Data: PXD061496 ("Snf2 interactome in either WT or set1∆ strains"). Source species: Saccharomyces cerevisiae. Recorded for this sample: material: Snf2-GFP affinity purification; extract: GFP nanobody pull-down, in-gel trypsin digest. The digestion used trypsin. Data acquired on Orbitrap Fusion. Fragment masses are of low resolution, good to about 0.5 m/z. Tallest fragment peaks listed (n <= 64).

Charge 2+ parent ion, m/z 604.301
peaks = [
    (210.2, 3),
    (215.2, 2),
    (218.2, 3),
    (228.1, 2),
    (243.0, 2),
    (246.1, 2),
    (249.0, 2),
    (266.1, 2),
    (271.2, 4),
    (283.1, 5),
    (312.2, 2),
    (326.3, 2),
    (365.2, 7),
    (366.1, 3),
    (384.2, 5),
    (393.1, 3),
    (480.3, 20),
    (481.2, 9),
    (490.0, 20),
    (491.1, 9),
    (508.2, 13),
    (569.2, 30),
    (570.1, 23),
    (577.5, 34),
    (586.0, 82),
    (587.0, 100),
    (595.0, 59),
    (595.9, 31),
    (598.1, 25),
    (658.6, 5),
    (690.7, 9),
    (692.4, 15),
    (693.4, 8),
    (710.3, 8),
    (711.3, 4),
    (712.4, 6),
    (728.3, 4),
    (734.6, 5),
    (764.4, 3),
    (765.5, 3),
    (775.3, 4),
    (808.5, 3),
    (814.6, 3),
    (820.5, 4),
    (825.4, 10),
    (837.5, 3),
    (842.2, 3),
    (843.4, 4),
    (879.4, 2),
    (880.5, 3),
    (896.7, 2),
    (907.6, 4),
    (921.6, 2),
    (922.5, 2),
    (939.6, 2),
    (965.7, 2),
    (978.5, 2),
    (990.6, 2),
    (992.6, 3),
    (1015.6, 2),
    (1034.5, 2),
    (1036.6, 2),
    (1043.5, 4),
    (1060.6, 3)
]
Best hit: EGNSQVLDFAK 0.99
Modifications: none
Theoretical neutral mass: 1206.5881 Da
Matched intensity: 29%
Bonds covered: 6 of 10
Protein match: General transcription and DNA repair factor IIH subunit TFB2 (TFB2, Q02939)
Location: 496-506
Protein's organism: Saccharomyces cerevisiae
Measured neutral mass: 1206.587 Da
Residues the ladder does not order: E1-N3, V6-L7, A10-K11
Peaks accounted for: precursor-18(2+) at 595.0; b(6)-17 at 598.1; y(4) at 480.3; y(6) at 692.4; b(8)-18 at 825.4; b(7)-18 at 710.3; y(6) iso1 at 693.4; y(3) at 365.2; b(3)-18 at 283.1; b(7) at 728.3; y(7) at 820.5; b(8) at 843.4; b(10)-18 at 1043.5; y(8) at 907.6; y(10)-18 at 1060.6; y(2) at 218.2; b(9) at 990.6